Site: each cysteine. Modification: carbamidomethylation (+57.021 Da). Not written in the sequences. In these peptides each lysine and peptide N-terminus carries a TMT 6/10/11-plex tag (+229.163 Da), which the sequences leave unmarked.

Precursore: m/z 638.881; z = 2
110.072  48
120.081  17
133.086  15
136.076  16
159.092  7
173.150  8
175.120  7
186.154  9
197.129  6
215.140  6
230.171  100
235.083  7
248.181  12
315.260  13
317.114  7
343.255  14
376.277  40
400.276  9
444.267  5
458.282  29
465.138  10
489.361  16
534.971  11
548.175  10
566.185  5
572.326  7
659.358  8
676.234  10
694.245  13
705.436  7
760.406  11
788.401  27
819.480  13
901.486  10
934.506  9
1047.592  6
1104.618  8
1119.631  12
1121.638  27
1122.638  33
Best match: LN[+0.9840]NSQ[+0.9840]IK
Match confidence: 99%
Elemental formula: C50[13C]8H99N11[15N]2O18
Bonds covered: 6 of 6
Source protein: Lysosome-associated membrane glycoprotein 2 (Lamp2, P17047)
Taxon: Mus musculus
Measured neutral mass: 1275.747 Da
Stretches of unproven order: none
Peaks accounted for: 230.171 (whole tag); 315.260 (a1); 317.114 (internal N[+0.9840]NS); 343.255 (b1); 376.277 (y1); 458.282 (b2); 489.361 (y2); 572.326 (b3); 659.358 (b4); 705.436 (y4); 760.406 (a5); 788.401 (b5); 819.480 (y5); 901.486 (b6); 934.506 (y6)

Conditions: Derived from Mus musculus. Conditions of this sample: strain: C57BL/6J; material: pancreatic islets.